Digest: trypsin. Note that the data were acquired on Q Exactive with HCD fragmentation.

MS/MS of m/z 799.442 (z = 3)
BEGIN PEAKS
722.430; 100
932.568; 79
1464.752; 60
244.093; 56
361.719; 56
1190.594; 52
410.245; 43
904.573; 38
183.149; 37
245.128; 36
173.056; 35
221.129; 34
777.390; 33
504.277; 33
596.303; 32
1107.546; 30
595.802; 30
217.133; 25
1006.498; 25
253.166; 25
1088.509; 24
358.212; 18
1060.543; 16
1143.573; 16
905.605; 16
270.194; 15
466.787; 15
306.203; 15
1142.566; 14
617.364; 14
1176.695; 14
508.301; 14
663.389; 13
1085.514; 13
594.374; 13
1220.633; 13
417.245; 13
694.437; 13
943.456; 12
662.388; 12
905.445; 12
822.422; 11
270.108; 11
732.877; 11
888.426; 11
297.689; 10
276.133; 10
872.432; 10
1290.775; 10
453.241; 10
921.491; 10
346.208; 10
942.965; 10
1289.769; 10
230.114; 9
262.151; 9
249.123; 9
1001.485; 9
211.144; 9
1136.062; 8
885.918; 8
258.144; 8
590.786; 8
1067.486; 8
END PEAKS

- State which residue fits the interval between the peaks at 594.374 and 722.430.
  The peaks are 128.056 apart, matching glutamine (Q) with residue mass 128.059.

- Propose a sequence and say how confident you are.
  LRPLNQPIPFLTTQC[+57.0215]ISAAQK
Certainty: 99%

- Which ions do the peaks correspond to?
  PL-CO internal (183.149), PL internal (211.144), PF-CO internal (217.133), TQ internal (230.114), PF internal (245.128), b_2-NH3+ (253.166), y_2-NH3+ (258.144), b_2+ (270.194), b_5++ (297.689), y_3+ (346.208), IPF internal (358.212), b_6++ (361.719), b_7++ (410.245), y_4+ (417.245), b_8++ (466.787), y_5+ (504.277), b_5+ (594.374), y_6+ (617.364), a_6+ (694.437), b_6+ (722.430), y_13++ (732.877), y_7+ (777.390), y_8-NH3+ (888.426), a_8+ (904.573), y_8+ (905.445), b_8+ (932.568), y_9+ (1006.498), y_10+ (1107.546), b_10+ (1176.695), y_11+ (1220.633), b_11+ (1289.769), b_11+ iso1 (1290.775), y_13+ (1464.752)
Further peaks fit a co-eluting peptide: TPEQC[+57.0215]PSVVSLLSESYNPHVR (3+, m/z 800.39): y_4+ (508.301), y_7+ (872.432), y_8+ (1001.485), y_9+ (1088.509)